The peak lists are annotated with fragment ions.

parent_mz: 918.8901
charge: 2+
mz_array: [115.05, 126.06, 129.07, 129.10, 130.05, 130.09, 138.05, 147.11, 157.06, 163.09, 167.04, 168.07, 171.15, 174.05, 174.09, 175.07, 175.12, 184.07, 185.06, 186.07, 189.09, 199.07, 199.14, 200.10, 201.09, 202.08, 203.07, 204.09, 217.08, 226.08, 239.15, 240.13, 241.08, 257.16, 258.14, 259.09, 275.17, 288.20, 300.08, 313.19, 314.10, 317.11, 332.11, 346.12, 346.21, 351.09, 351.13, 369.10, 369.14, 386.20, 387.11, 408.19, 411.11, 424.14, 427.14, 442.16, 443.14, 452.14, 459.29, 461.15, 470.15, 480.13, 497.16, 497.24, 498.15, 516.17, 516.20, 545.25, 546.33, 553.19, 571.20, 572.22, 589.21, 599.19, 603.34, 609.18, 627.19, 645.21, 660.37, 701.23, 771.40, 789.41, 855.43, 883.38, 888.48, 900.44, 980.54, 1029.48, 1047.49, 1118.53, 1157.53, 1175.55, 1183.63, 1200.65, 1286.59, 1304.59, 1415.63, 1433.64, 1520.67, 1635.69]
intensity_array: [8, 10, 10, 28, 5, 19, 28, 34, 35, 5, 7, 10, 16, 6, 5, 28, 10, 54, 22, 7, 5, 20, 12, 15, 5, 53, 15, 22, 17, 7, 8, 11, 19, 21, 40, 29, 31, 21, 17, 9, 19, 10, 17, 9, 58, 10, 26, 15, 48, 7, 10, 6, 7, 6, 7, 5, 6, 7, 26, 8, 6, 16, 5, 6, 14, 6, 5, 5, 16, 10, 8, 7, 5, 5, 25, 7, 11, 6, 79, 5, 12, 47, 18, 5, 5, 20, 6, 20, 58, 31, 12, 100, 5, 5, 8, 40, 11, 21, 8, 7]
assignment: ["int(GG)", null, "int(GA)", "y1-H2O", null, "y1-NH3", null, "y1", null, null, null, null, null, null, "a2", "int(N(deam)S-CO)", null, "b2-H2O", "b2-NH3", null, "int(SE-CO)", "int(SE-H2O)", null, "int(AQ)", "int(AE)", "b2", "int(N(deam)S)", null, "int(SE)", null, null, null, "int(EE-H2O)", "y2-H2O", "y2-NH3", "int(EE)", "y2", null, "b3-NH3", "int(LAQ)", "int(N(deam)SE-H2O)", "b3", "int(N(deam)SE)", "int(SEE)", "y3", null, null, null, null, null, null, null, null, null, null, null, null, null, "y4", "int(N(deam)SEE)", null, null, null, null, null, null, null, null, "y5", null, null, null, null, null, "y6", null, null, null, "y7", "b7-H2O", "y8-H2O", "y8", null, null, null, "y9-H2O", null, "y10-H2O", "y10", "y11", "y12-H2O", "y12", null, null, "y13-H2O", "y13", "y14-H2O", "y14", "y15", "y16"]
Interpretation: SNN(deam)SEEGAEEEGGSLAQK
Confidence in the match: 90%
Runners-up: SN(deam)NSEEGAEEEGGSLAQK, probability 10%
PTMs: deamidation on N3
Calculated monoisotopic mass: 1835.7657 Da
Error: -0.0 ppm
Explained intensity: 68%
Bonds covered: 15 of 17
Precursor neutral mass: 1835.766 Da
Order not fixed by the main ion series: S1-N2

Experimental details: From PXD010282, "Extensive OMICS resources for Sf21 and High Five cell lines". The study's record names Spodoptera frugiperda and Trichoplusia ni. Recorded for this sample: strain: Sf21; material: cells; extract: tryptic peptides, high pH reversed-phase prefractionated; method: MaxQuant Andromeda peak list, HCD FTMS. Proteolysis: trypsin. Note that fragments of known charge are reported as if singly charged.